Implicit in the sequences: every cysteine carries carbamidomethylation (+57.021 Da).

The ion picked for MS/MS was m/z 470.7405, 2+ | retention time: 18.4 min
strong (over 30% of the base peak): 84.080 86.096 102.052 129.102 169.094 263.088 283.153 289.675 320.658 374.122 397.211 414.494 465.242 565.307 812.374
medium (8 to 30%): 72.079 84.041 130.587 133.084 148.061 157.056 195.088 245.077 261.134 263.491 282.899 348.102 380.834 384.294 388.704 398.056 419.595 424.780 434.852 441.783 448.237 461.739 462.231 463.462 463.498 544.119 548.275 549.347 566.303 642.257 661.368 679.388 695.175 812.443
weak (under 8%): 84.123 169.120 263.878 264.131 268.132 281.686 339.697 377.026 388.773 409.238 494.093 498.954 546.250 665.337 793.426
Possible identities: {"KGIEHLDE": "likely", "KGLEHLDE": "long shot"}
Neutral mass: 939.466 Da
Peak annotations (best match):
- 148.061: y1
- 263.088: y2
- 642.257: y5
- 812.374: y7
- 565.307: b5
- 283.153: b5++
- 339.697: b6++
- 793.426: b7
- 397.211: b7++
- 245.077: y2-H2O
- 169.094: b2-NH3
- 548.275: b5-NH3
- 661.368: b6-NH3
- 388.704: b7-NH3++
- 461.739: parent-H2O++
- 462.231: parent-NH3++
- 84.080: K-NH3 immonium
- 86.096: L/I immonium

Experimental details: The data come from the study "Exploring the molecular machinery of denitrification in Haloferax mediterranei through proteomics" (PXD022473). The analysed material came from Haloferax mediterranei ATCC 33500. Recorded for this sample: strain: R-4 (ATCC 33500); material: membrane fraction (detergent micelles); genotype: wild type; treatment: anaerobic with 50 mM nitrate (denitrifying); time: 6 days anaerobic incubation; medium: 20% salt water with 0.5% yeast extract; extract: Triton X-100 solubilised membrane proteins; method: reversed-phase peptide LC, positive ESI QTOF, Auto MS/MS. The protein sample was treated with trypsin for digestion. Peptide fragmentation: CID.